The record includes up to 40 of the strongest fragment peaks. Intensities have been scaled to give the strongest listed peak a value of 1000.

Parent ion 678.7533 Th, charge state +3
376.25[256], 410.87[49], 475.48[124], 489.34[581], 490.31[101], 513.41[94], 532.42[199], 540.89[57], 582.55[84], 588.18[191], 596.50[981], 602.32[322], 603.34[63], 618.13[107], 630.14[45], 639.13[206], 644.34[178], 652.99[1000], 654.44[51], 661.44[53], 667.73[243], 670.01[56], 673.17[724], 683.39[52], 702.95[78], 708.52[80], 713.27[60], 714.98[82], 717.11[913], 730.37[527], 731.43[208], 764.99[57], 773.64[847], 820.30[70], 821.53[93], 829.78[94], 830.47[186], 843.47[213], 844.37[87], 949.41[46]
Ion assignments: y1 376.25, y2 489.34, y3 602.32, y4 730.37, y5 843.47, b4 683.39, b5 820.30, b5^2+ 410.87, b6 949.41, b6^2+ 475.48, b7^2+ 532.42, b8^2+ 596.50, b9^2+ 652.99, b10^2+ 717.11, b11^2+ 773.64, b12^2+ 830.47, b9-17^2+ or b9-18^2+ 644.34, y2 isotope 490.31, y3 isotope 603.34, y4 isotope 731.43, y5 isotope 844.37
Best match: [TMT6plex]-LLNLHENQIQIIK[TMT6plex] - 99%
Modifications: a TMT 6/10/11-plex tag on the N-terminus and a TMT 6/10/11-plex tag on K13; Molecular formula: C87[13C]8H162N22[15N]2O24; Monoisotopic mass: 2033.2403 Da; Backbone bonds with an ion: 9 of 12; From protein: Leucine-rich repeat-containing protein 4C (Lrrc4c, Q8C031); Residues: 80-92; Taxon: Mus musculus; Precursor neutral mass: 2033.238 Da; Order not shown by the fragments: L1-L4

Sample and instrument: The sample material stems from Mus musculus. Proteolytic enzyme: trypsin. The fragments were produced by CID. Low-resolution MS/MS; allow 0.5 m/z on fragment masses.